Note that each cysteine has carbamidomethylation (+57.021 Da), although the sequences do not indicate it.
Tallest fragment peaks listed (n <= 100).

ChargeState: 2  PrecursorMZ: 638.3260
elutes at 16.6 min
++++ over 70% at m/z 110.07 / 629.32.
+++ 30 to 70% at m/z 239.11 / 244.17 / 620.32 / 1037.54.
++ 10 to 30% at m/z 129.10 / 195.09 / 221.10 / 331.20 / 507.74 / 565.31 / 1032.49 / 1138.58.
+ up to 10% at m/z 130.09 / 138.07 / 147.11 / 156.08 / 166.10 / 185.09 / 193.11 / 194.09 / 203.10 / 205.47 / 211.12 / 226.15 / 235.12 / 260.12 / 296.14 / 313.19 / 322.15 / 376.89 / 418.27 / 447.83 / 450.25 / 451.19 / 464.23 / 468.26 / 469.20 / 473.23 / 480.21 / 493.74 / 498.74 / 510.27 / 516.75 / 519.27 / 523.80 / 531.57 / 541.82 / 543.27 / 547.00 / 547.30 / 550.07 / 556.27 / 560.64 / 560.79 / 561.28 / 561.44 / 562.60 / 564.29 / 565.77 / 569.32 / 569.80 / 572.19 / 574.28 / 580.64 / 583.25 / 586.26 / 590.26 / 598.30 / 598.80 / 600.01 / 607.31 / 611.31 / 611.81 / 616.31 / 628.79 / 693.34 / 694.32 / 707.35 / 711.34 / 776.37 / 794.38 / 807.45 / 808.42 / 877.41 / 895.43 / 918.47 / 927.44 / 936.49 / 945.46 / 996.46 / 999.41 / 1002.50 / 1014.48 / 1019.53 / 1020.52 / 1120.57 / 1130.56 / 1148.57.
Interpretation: HTTENKPHSPK
Est. probability: 0.99
Molecular formula: C54H86N18O18 | Monoisotopic mass: 1274.6367 Da | Error: +0.5 ppm | Share of listed intensity explained: 77% | Bonds covered: 10 of 10 | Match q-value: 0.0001 | Measured neutral mass: 1274.637 Da
Identified fragments: imm. H 110.07, y1-H2O 129.10, y1-NH3 130.09, y1 147.11, internal SP 185.09, internal TT 203.10, a2 211.12, b2-H2O 221.10, y2-H2O 226.15, internal PH 235.12, b2 239.11, y2 244.17, y3-H2O 313.19, b3-H2O 322.15, y3 331.20, y4-H2O 450.25, b4-H2O 451.19, b8-H2O^2+ 464.23, y4 468.26, b4 469.20, b8^2+ 473.23, b9-H2O^2+ 507.74, y9-H2O^2+ 510.27, b9^2+ 516.75, y9^2+ 519.27, y5-H2O 547.30, b10-H2O^2+ 556.27, y10-H2O^2+ 560.79, y10-NH3^2+ 561.28, y5 565.31, y10^2+ 569.80, b5 583.25, prec-H2O^2+ 629.32, b6-H2O 693.34, b6-NH3 694.32, b6 711.34, y7 807.45, b8-H2O 927.44, y8 936.49, b8 945.46, b9-H2O 1014.48, y9-H2O 1019.53, y9-NH3 1020.52, b9 1032.49, y9 1037.54, y10-H2O 1120.57, y10 1138.58

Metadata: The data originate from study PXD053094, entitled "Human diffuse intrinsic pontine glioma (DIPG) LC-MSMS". The biological source of the sample is Homo sapiens. The sample: material: anti-Flag immunoprecipitate from whole-cell lysate; extract: Flag affinity pull-down, SDS-PAGE gel bands. Proteolytic enzyme: trypsin. Measured on Q Exactive HF (HCD).